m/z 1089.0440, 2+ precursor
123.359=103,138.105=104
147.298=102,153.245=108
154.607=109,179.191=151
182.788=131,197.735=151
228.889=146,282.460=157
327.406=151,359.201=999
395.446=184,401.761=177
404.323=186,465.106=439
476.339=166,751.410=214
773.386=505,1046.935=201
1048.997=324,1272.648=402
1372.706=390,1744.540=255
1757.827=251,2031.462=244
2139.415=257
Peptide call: SNQSSTSLTNSALLASNAAPSR - 60%
Measured neutral mass: 2176.073 Da
Ion assignments:
m/z 359.201: y3
m/z 773.386: y8
m/z 1372.706: y14

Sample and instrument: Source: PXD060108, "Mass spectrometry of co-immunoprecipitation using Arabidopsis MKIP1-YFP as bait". The analysed material came from Arabidopsis thaliana. Co-immunoprecipitation with anti-YFP beads coupled to shotgun proteomics was used to identify proteins bound to the plastid protein MKIP1 in Arabidopsis lines expressing MKIP1-YFP, with untransformed wild-type (Col-0) plants as controls. Three independent experiments with multiple replicate plants were analysed separately. Sample conditions: strain: Col-0; extract: anti-YFP co-immunoprecipitate. Protein cleavage by trypsin. The mass spectrometer was Q Exactive. Fragment m/z values are singly charged equivalents where a charge could be assigned, and as recorded otherwise.